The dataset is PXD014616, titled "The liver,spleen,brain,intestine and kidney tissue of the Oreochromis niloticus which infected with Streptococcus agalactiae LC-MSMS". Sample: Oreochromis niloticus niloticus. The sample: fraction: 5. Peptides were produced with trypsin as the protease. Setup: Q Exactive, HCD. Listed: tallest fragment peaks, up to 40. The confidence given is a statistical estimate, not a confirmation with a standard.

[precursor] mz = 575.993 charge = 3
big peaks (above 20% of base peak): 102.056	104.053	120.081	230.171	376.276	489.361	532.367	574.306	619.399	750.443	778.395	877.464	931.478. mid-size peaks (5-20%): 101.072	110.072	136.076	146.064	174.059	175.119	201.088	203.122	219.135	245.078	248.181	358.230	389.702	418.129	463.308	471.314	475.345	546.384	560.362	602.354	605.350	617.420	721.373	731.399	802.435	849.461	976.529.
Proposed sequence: (+229.16)-SEQFGVVMSGVK(+229.16) (prob. 0.99)
Explained intensity: 62%
Backbone bonds with an ion: 9 of 11
Protein match: Diaphanous related formin 1 (DIAPH1, A0A669CCH9)
Position in protein: 758-769
Taxon: Oreochromis niloticus
Neutral mass: 1724.957 Da
Cleavage: one end was not made by the enzyme
Order taken from the database: S1-Q3
Fragment annotation: 101.072 = Q immonium; 102.056 = E immonium; 104.053 = M immonium; 120.081 = F immonium; 230.171 = whole tag; 376.276 = y1; 475.345 = y2; 532.367 = y3; 574.306 = b3; 619.399 = y4; 721.373 = b4; 750.443 = y5; 778.395 = b5; 877.464 = b6; 976.529 = b7